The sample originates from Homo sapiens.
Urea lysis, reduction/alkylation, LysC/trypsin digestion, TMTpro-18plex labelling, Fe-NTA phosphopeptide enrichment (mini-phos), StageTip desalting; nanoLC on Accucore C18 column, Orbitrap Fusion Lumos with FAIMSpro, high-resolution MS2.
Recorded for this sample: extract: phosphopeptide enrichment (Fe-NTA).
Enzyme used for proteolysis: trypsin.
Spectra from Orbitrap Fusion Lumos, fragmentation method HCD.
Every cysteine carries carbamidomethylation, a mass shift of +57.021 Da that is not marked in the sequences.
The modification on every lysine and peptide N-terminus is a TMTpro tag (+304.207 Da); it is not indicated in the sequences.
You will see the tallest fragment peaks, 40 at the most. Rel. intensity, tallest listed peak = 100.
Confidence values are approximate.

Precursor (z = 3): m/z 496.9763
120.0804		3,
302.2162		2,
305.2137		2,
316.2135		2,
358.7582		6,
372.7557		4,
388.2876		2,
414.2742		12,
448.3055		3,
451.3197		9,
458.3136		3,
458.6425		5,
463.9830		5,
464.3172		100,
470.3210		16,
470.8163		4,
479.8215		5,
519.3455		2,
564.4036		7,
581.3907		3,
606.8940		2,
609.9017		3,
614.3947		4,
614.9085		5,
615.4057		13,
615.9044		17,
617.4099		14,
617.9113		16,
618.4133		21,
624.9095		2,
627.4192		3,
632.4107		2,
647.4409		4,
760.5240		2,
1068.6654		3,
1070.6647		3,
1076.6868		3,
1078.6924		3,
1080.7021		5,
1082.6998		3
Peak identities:
451.3197	y1
564.4036	y2
316.2135	b3(2+)
372.7557	b4(2+)
647.4409	y3-H3PO4
760.5240	y4-H3PO4
614.3947	b3-NH3
414.2742	b5-H3PO4(2+)
470.8163	b6-H3PO4(2+)
464.3172	prec-H3PO4(3+)
305.2137	whole tag
Peptide candidates:
#1 RGILT[Phospho]LK: 0.99
Mass error: -1.0 ppm
Share of listed intensity explained: 47%
Cleavages seen: 4 of 6
Observed mass: 1487.907 Da
Order taken from the database: R1-I3